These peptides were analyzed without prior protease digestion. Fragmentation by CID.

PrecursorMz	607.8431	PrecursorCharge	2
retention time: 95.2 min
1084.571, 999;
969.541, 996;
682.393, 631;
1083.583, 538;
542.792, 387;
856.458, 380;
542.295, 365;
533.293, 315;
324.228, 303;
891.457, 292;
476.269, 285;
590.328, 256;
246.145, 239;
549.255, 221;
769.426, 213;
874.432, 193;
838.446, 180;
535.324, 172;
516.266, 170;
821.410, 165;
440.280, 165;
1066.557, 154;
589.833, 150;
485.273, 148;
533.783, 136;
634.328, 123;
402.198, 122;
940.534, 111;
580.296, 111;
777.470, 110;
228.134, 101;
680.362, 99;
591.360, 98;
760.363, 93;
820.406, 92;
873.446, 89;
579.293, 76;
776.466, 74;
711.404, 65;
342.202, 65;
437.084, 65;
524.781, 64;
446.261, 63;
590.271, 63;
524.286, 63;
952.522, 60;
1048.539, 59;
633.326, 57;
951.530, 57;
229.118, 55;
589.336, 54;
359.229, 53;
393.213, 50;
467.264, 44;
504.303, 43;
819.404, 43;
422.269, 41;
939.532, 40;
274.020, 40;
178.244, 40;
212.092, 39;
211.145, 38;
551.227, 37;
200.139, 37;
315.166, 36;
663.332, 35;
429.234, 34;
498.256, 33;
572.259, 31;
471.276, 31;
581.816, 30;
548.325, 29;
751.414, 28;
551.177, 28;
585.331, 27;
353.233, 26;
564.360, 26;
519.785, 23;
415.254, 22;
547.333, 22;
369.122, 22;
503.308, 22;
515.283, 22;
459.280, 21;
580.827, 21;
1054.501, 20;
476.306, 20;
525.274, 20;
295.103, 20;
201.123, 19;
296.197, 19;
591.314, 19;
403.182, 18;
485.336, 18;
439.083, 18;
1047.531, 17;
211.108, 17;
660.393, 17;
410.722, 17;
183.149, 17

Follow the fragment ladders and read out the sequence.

Precursor m/z 607.8431 at 2+ works out to 1213.672 Da neutral mass.

y series, reading in from the C-terminus, initial value water plus a proton (19.018):
y2 246.145: +227.127 = a gap consistent with A + R, or L/I + N, or Q + V
y3 359.229: +113.084 = L/I
y4 446.261: +87.032 = S
y5 533.293: +87.032 = S
y6 680.362: +147.069 = F
y8 891.457: +211.095 = a gap consistent with N + P
Taking the last y ion from MH+ leaves 323.22 = a gap that this step does not resolve

Series: b; read from: N-terminus; start: a proton (1.007):
b2 211.145: +210.138 = a gap consistent with L/I + P
b3 324.228: +113.083 = L/I
b5 535.324: +211.096 = a gap consistent with N + P
b6 682.393: +147.069 = F
b7 769.426: +87.033 = S
b8 856.458: +87.032 = S
b9 969.541: +113.083 = L/I
b10 1083.583: +114.042 = N
Delta mass, final b ion to full peptide (MH+ minus water): 113.09 = L/I

The steps fix (210.138 Da)L(211.096 Da)FSSLNL, where a mass stands for residues that they leave open. Leu and Ile weigh the same, so both are written L.

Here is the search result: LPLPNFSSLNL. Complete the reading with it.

Gap 210.138 -> LP (210.137)
Gap 211.096 -> PN (211.096)
Peptide mass: 1213.671 Da (calculated).

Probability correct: 90%
Close rivals: PLLPNFSSLNL (confidence 5%)
Peak assignments, assuming the first: 183.149 = a2, 201.123 = internal SL, 211.145 = b2, 228.134 = y2-H2O, 229.118 = y2-NH3, 246.145 = y2, 315.166 = internal SLN, 324.228 = b3, 342.202 = y3-NH3, 359.229 = y3, 402.198 = internal SSLN, 429.234 = y4-NH3, 446.261 = y4, 515.283 = y5-H2O, 516.266 = y5-NH3, 533.293 = y5, 535.324 = b5, 663.332 = y6-NH3, 680.362 = y6, 682.393 = b6, 751.414 = b7-H2O, 769.426 = b7, 838.446 = b8-H2O, 856.458 = b8, 873.446 = y8-H2O, 874.432 = y8-NH3, 891.457 = y8, 951.530 = b9-H2O, 952.522 = b9-NH3, 969.541 = b9, 1066.557 = b10-NH3, 1083.583 = b10, 1084.571 = y10-NH3
Further peaks fit a co-eluting peptide: IYQEVWNLF/2 at m/z 606.31, with 393.213 = y3, 579.293 = y4, 633.326 = b5, 819.404 = b6